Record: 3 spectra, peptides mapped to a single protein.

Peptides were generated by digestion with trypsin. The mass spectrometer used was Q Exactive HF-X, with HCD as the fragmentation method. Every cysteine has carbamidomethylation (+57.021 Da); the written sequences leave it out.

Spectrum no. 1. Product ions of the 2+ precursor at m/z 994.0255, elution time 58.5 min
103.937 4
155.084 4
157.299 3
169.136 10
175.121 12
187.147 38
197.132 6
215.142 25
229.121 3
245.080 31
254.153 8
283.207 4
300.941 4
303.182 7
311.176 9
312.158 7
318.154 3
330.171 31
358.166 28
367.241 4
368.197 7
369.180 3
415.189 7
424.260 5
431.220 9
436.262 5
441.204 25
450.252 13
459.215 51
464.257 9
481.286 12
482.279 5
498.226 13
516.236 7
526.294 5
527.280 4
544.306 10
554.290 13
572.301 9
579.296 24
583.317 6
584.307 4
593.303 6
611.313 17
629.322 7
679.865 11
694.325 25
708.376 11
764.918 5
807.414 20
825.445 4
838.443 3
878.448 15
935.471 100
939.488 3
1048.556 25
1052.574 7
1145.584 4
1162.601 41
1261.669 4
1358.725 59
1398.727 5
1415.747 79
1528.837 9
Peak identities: y(8) (935.471), y(13) (1415.747), y(12) (1358.725), b(4) (459.215), y(10) (1162.601), a(2) (187.147), int. DE (245.080), b(3) (330.171), int. IDE (358.166), y(9) (1048.556), b(2) (215.142), b(4)-18 (441.204), y(5) (694.325), y(4) (579.296), y(6) (807.414), b(6)-18 (611.313), y(7) (878.448), b(5)-18 (554.290), y(3) (450.252), int. PVNIG (481.286), y(1) (175.121), y(12)(2+) (679.865), y(13)(2+) (708.376), a(5) (544.306), int. PVN (311.176), b(5) (572.301), a(4) (431.220), y(14) (1528.837), int. GPV (254.153), y(2) (303.182), b(6) (629.322), b(10) (1052.574), int. DELG (415.189), b(3)-18 (312.158), int. GPVN (368.197), b(2)-18 (197.132), y(14)(2+) (764.918), y(13)-17 (1398.727), int. PVNI (424.260), int. GP (155.084), y(11) (1261.669), b(8) (825.445), y(10)-17 (1145.584), int. LGPV (367.241), b(9) (939.488), int. ID (229.121)
Likeliest peptide: TIDELGPVNIGAIDEFQR, firm

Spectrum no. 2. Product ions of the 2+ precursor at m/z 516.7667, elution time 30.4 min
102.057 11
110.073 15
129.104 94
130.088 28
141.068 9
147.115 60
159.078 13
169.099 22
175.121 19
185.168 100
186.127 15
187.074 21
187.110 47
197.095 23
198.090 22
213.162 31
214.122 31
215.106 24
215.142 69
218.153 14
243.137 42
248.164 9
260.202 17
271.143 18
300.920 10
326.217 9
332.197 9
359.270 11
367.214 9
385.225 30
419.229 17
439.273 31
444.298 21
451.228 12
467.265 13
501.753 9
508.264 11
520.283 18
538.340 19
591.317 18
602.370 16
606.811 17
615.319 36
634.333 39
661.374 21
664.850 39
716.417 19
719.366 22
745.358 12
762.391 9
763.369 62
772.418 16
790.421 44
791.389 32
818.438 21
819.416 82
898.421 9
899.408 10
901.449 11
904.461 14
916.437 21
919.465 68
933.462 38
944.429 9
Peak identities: y(1)-18 (129.104), y(7) (819.416), y(1) (147.115), y(5) (634.333), y(8) (933.462), b(2) (214.122), y(1)-17 (130.088), b(2)-17 (197.095), y(8)-17 (916.437), b(3) (271.143), y(2) (260.202), a(2) (186.127), y(6)-17 (745.358), y(3) (359.270), y(6) (762.391)
Likeliest peptide: VNGQCDVLK, firm

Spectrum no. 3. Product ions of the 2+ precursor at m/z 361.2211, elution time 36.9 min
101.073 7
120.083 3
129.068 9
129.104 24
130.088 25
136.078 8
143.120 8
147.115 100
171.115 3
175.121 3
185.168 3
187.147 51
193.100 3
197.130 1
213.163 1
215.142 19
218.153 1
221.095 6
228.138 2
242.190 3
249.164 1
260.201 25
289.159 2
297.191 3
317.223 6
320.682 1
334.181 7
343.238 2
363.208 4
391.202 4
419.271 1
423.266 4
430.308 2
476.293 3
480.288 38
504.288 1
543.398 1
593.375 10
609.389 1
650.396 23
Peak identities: y(1) (147.115), y(4) (480.288), y(1)-17 (130.088), y(2) (260.201), y(1)-18 (129.104), y(6) (650.396), y(5) (593.375), b(2) (129.068), int. GI-28 (143.120), imm. Y (136.078), a(2) (101.073), int. IGY (334.181), int. GY (221.095), y(3) (423.266), int. GIGY (391.202), y(2)-18 (242.190), int. GY-28 (193.100), int. GI (171.115), y(5)(2+) (297.191), int. GIG (228.138)
Likeliest peptide: AGIGYLK, firm

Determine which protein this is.
Chromosome partition protein Smc (smc, A0A2X0QQ28, Brochothrix thermosphacta).

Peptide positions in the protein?
VNGQCDVLK (300-308), AGIGYLK (559-565), TIDELGPVNIGAIDEFQR (979-996).

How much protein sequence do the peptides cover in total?
The sequence coverage is 34 of 1187 residues, equal to 3%.